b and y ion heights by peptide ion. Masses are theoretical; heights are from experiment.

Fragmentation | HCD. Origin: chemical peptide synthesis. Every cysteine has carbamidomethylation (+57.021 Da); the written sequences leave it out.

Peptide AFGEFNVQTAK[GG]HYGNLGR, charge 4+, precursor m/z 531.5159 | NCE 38
• MZ: 175.119; ab: 260; ion: y1
• MZ: 219.113; ab: 180; ion: b2
• MZ: 232.140; ab: 130; ion: y2
• MZ: 276.134; ab: 90; ion: b3
• MZ: 345.224; ab: 120; ion: y3
• MZ: 405.177; ab: 60; ion: b4
• MZ: 408.709; ab: 210; ion: y7^2
• MZ: 459.267; ab: 90; ion: y4
• MZ: 516.289; ab: 639; ion: y5
• MZ: 529.778; ab: 240; ion: y8^2
• MZ: 565.297; ab: 170; ion: y9^2
• MZ: 615.821; ab: 420; ion: y10^2
• MZ: 679.352; ab: 929; ion: y6
• MZ: 679.850; ab: 130; ion: y11^2
• MZ: 729.384; ab: 190; ion: y12^2
• MZ: 786.406; ab: 140; ion: y13^2
• MZ: 816.411; ab: 999; ion: y7
• MZ: 859.940; ab: 140; ion: y14^2
• MZ: 1058.549; ab: 190; ion: y8
• MZ: 1129.586; ab: 180; ion: y9
• MZ: 1230.634; ab: 160; ion: y10
• MZ: 1358.692; ab: 60; ion: y11

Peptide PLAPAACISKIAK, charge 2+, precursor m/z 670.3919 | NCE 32
• MZ: 147.113; ab: 160; ion: y1
• MZ: 211.144; ab: 889; ion: b2
• MZ: 218.150; ab: 80; ion: y2
• MZ: 282.181; ab: 609; ion: b3
• MZ: 331.234; ab: 50; ion: y3
• MZ: 379.234; ab: 40; ion: b4
• MZ: 445.760; ab: 30; ion: y8^2
• MZ: 450.271; ab: 30; ion: b5
• MZ: 459.329; ab: 40; ion: y4
• MZ: 481.279; ab: 50; ion: y9^2
• MZ: 521.308; ab: 40; ion: b6
• MZ: 529.805; ab: 619; ion: y10^2
• MZ: 546.361; ab: 110; ion: y5
• MZ: 565.324; ab: 450; ion: y11^2
• MZ: 621.866; ab: 30; ion: y12^2
• MZ: 659.445; ab: 60; ion: y6
• MZ: 681.339; ab: 20; ion: b7
• MZ: 794.423; ab: 20; ion: b8
• MZ: 819.476; ab: 140; ion: y7
• MZ: 881.455; ab: 30; ion: b9
• MZ: 890.513; ab: 160; ion: y8
• MZ: 961.550; ab: 160; ion: y9
• MZ: 1009.550; ab: 20; ion: b10
• MZ: 1058.603; ab: 999; ion: y10
• MZ: 1122.634; ab: 30; ion: b11
• MZ: 1129.640; ab: 310; ion: y11
• MZ: 1242.724; ab: 70; ion: y12

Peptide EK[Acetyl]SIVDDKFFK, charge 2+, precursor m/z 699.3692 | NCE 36
• MZ: 147.113; ab: 500; ion: y1
• MZ: 294.181; ab: 639; ion: y2
• MZ: 300.155; ab: 679; ion: b2
• MZ: 387.187; ab: 490; ion: b3
• MZ: 441.250; ab: 729; ion: y3
• MZ: 449.737; ab: 50; ion: y7^2
• MZ: 500.271; ab: 50; ion: b4
• MZ: 549.795; ab: 20; ion: y9^2
• MZ: 569.345; ab: 659; ion: y4
• MZ: 634.848; ab: 40; ion: y10^2
• MZ: 684.372; ab: 559; ion: y5
• MZ: 799.398; ab: 739; ion: y6
• MZ: 898.467; ab: 999; ion: y7
• MZ: 1011.551; ab: 320; ion: y8
• MZ: 1098.583; ab: 829; ion: y9
• MZ: 1104.557; ab: 30; ion: b9

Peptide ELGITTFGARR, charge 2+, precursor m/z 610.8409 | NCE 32
• MZ: 175.119; ab: 509; ion: y1
• MZ: 243.134; ab: 200; ion: b2
• MZ: 300.155; ab: 440; ion: b3
• MZ: 331.220; ab: 10; ion: y2
• MZ: 354.201; ab: 80; ion: y6^2
• MZ: 402.257; ab: 30; ion: y3
• MZ: 404.725; ab: 180; ion: y7^2
• MZ: 413.239; ab: 60; ion: b4
• MZ: 459.279; ab: 110; ion: y4
• MZ: 461.267; ab: 100; ion: y8^2
• MZ: 489.778; ab: 460; ion: y9^2
• MZ: 514.287; ab: 40; ion: b5
• MZ: 546.320; ab: 999; ion: y10^2
• MZ: 606.347; ab: 150; ion: y5
• MZ: 707.395; ab: 170; ion: y6
• MZ: 808.442; ab: 390; ion: y7
• MZ: 921.526; ab: 30; ion: y8
• MZ: 978.548; ab: 180; ion: y9
• MZ: 1046.563; ab: 210; ion: b10

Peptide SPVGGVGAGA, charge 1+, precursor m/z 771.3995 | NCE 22
• MZ: 185.092; ab: 10; ion: b2
• MZ: 275.135; ab: 40; ion: y4
• MZ: 284.160; ab: 30; ion: b3
• MZ: 341.182; ab: 20; ion: b4
• MZ: 374.203; ab: 80; ion: y5
• MZ: 398.203; ab: 130; ion: b5
• MZ: 431.225; ab: 140; ion: y6
• MZ: 488.246; ab: 450; ion: y7
• MZ: 497.272; ab: 999; ion: b6
• MZ: 554.293; ab: 230; ion: b7
• MZ: 587.315; ab: 120; ion: y8
• MZ: 625.330; ab: 959; ion: b8
• MZ: 682.352; ab: 320; ion: b9
• MZ: 684.367; ab: 50; ion: y9

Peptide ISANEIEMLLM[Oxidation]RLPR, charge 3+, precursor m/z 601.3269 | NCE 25
• MZ: 201.123; ab: 150; ion: b2
• MZ: 386.203; ab: 20; ion: b4
• MZ: 515.246; ab: 20; ion: b5
• MZ: 523.304; ab: 30; ion: y8^2
• MZ: 587.825; ab: 120; ion: y9^2
• MZ: 644.367; ab: 160; ion: y10^2
• MZ: 708.889; ab: 100; ion: y11^2
• MZ: 765.910; ab: 210; ion: y12^2
• MZ: 801.429; ab: 719; ion: y13^2
• MZ: 844.945; ab: 999; ion: y14^2

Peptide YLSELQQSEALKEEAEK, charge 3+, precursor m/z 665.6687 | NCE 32
• MZ: 147.113; ab: 170; ion: y1
• MZ: 276.155; ab: 100; ion: y2
• MZ: 277.155; ab: 519; ion: b2
• MZ: 347.193; ab: 230; ion: y3
• MZ: 364.187; ab: 80; ion: b3
• MZ: 367.190; ab: 10; ion: y6^2
• MZ: 423.732; ab: 10; ion: y7^2
• MZ: 459.251; ab: 50; ion: y8^2
• MZ: 476.235; ab: 130; ion: y4
• MZ: 493.229; ab: 40; ion: b4
• MZ: 523.772; ab: 20; ion: y9^2
• MZ: 567.288; ab: 70; ion: y10^2
• MZ: 605.278; ab: 210; ion: y5
• MZ: 631.317; ab: 160; ion: y11^2
• MZ: 695.346; ab: 180; ion: y12^2
• MZ: 733.373; ab: 240; ion: y6
• MZ: 734.372; ab: 140; ion: b6
• MZ: 751.888; ab: 390; ion: y13^2
• MZ: 816.410; ab: 120; ion: y14^2
• MZ: 846.457; ab: 150; ion: y7
• MZ: 859.926; ab: 999; ion: y15^2
• MZ: 860.425; ab: 869; ion: b15^2
• MZ: 916.468; ab: 120; ion: y16^2
• MZ: 917.494; ab: 250; ion: y8
• MZ: 1046.536; ab: 130; ion: y9
• MZ: 1133.568; ab: 360; ion: y10
• MZ: 1261.627; ab: 210; ion: y11
• MZ: 1262.626; ab: 120; ion: b11
• MZ: 1389.686; ab: 60; ion: y12
• MZ: 1502.770; ab: 20; ion: y13

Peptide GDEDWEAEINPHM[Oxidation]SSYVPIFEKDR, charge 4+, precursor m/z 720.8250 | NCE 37
• MZ: 173.056; ab: 260; ion: b2
• MZ: 175.119; ab: 230; ion: y1
• MZ: 290.146; ab: 40; ion: y2
• MZ: 347.680; ab: 50; ion: y5^2
• MZ: 404.222; ab: 30; ion: y6^2
• MZ: 417.125; ab: 90; ion: b4
• MZ: 418.241; ab: 130; ion: y3
• MZ: 452.748; ab: 300; ion: y7^2
• MZ: 502.282; ab: 10; ion: y8^2
• MZ: 547.283; ab: 130; ion: y4
• MZ: 603.205; ab: 60; ion: b5
• MZ: 694.352; ab: 579; ion: y5
• MZ: 732.247; ab: 30; ion: b6
• MZ: 744.364; ab: 20; ion: y12^2
• MZ: 807.436; ab: 170; ion: y6
• MZ: 812.893; ab: 50; ion: y13^2
• MZ: 861.419; ab: 60; ion: y14^2
• MZ: 904.489; ab: 999; ion: y7
• MZ: 918.441; ab: 10; ion: y15^2
• MZ: 974.983; ab: 10; ion: y16^2
• MZ: 1003.557; ab: 60; ion: y8
• MZ: 1075.023; ab: 20; ion: y18^2
• MZ: 1166.620; ab: 40; ion: y9
• MZ: 1253.652; ab: 30; ion: y10
• MZ: 1340.684; ab: 80; ion: y11
• MZ: 1487.720; ab: 30; ion: y12

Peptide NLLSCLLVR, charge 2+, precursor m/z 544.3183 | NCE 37
• MZ: 175.119; ab: 230; ion: y1
• MZ: 228.134; ab: 320; ion: b2
• MZ: 274.187; ab: 80; ion: y2
• MZ: 341.218; ab: 140; ion: b3
• MZ: 387.271; ab: 80; ion: y3
• MZ: 500.355; ab: 100; ion: y4
• MZ: 660.386; ab: 200; ion: y5
• MZ: 747.418; ab: 999; ion: y6
• MZ: 860.502; ab: 919; ion: y7
• MZ: 973.586; ab: 10; ion: y8

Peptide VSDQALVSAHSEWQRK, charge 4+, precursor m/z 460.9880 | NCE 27
• MZ: 147.113; ab: 10; ion: y1
• MZ: 187.108; ab: 90; ion: b2
• MZ: 303.214; ab: 10; ion: y2
• MZ: 309.180; ab: 20; ion: y4^2
• MZ: 376.856; ab: 40; ion: y9^3
• MZ: 409.879; ab: 50; ion: y10^3
• MZ: 417.217; ab: 10; ion: y6^2
• MZ: 430.193; ab: 70; ion: b4
• MZ: 431.272; ab: 20; ion: y3
• MZ: 447.574; ab: 20; ion: y11^3
• MZ: 485.746; ab: 150; ion: y7^2
• MZ: 501.230; ab: 210; ion: b5
• MZ: 513.939; ab: 20; ion: y13^3
• MZ: 521.265; ab: 130; ion: y8^2
• MZ: 552.281; ab: 10; ion: y14^3
• MZ: 564.781; ab: 819; ion: y9^2
• MZ: 581.292; ab: 50; ion: y15^3
• MZ: 614.314; ab: 999; ion: b6
• MZ: 617.352; ab: 40; ion: y4
• MZ: 670.857; ab: 450; ion: y11^2
• MZ: 706.376; ab: 480; ion: y12^2
• MZ: 746.394; ab: 30; ion: y5
• MZ: 770.405; ab: 100; ion: y13^2
• MZ: 827.918; ab: 10; ion: y14^2
• MZ: 833.426; ab: 90; ion: y6
• MZ: 970.485; ab: 20; ion: y7
• MZ: 1128.554; ab: 20; ion: y9

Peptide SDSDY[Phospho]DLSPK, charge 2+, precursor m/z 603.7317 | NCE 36
• MZ: 147.113; ab: 330; ion: y1
• MZ: 203.066; ab: 579; ion: b2
• MZ: 244.166; ab: 999; ion: y2
• MZ: 290.098; ab: 40; ion: b3
• MZ: 331.198; ab: 490; ion: y3
• MZ: 444.282; ab: 170; ion: y4
• MZ: 502.702; ab: 30; ion: y8^2
• MZ: 559.309; ab: 120; ion: y5
• MZ: 648.155; ab: 20; ion: b5
• MZ: 802.338; ab: 310; ion: y6
• MZ: 917.365; ab: 270; ion: y7
• MZ: 1004.397; ab: 310; ion: y8

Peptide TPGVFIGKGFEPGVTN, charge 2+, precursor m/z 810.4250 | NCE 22
• MZ: 133.061; ab: 40; ion: y1
• MZ: 199.108; ab: 40; ion: b2
• MZ: 234.108; ab: 420; ion: y2
• MZ: 256.129; ab: 60; ion: b3
• MZ: 333.177; ab: 20; ion: y3
• MZ: 355.198; ab: 320; ion: b4
• MZ: 487.251; ab: 999; ion: y5
• MZ: 502.266; ab: 120; ion: b5
• MZ: 615.350; ab: 170; ion: b6
• MZ: 615.830; ab: 10; ion: b12^2
• MZ: 616.294; ab: 60; ion: y6
• MZ: 644.340; ab: 60; ion: b13^2
• MZ: 672.372; ab: 20; ion: b7
• MZ: 693.874; ab: 589; ion: b14^2
• MZ: 711.375; ab: 20; ion: y14^2
• MZ: 744.398; ab: 589; ion: b15^2
• MZ: 759.901; ab: 90; ion: y15^2
• MZ: 800.466; ab: 70; ion: b8
• MZ: 820.384; ab: 30; ion: y8
• MZ: 857.488; ab: 10; ion: b9
• MZ: 948.479; ab: 30; ion: y9
• MZ: 1004.556; ab: 80; ion: b10
• MZ: 1005.500; ab: 180; ion: y10
• MZ: 1118.584; ab: 90; ion: y11
• MZ: 1133.599; ab: 559; ion: b11
• MZ: 1265.652; ab: 180; ion: y12
• MZ: 1287.673; ab: 20; ion: b13
• MZ: 1386.742; ab: 190; ion: b14
• MZ: 1421.742; ab: 30; ion: y14